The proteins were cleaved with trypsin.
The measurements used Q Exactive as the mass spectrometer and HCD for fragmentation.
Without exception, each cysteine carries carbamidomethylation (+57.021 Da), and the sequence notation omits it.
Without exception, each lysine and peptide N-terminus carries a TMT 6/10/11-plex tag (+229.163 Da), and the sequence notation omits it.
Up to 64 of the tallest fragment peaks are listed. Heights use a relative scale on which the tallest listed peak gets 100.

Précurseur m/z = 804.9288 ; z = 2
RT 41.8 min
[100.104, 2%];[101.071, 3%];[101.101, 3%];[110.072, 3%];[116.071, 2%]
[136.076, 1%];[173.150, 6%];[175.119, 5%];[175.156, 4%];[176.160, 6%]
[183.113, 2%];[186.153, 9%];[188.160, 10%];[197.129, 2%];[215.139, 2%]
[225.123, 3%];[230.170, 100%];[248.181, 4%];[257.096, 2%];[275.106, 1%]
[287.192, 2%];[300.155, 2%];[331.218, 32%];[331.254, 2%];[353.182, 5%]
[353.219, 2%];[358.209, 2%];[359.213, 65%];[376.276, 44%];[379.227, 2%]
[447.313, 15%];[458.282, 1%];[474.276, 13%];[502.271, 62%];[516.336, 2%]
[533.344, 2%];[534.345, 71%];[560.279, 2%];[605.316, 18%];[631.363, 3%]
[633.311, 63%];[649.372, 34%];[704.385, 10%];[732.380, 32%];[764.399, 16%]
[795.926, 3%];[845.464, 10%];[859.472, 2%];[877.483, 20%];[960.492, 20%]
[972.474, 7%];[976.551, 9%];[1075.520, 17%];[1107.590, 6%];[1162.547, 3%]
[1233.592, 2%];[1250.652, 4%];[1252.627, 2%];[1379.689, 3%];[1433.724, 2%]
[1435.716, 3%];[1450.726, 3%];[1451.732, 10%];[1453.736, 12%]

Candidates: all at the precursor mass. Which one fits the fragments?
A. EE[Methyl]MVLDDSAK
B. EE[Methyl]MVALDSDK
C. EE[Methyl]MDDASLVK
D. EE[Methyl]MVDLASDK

Candidate A, EE[Methyl]MVLDDSAK.

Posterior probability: 90%
Assignments:
- intact tag, 230.170
- int E[Methyl]M-H2O, 257.096
- int E[Methyl]M, 275.106
- a1, 331.218
- b1, 359.213
- y1, 376.276
- y2, 447.313
- a2, 474.276
- b2, 502.271
- y3-H2O, 516.336
- y3, 534.345
- a3, 605.316
- y4-H2O, 631.363
- b3, 633.311
- y4, 649.372
- a4, 704.385
- b4, 732.380
- y5, 764.399
- precursor-H2O^2, 795.926
- b5, 845.464
- y6-H2O, 859.472
- y6, 877.483
- b6, 960.492
- y7, 976.551
- b7, 1075.520
- y8, 1107.590
- b8, 1162.547
- b9, 1233.592
- y9, 1250.652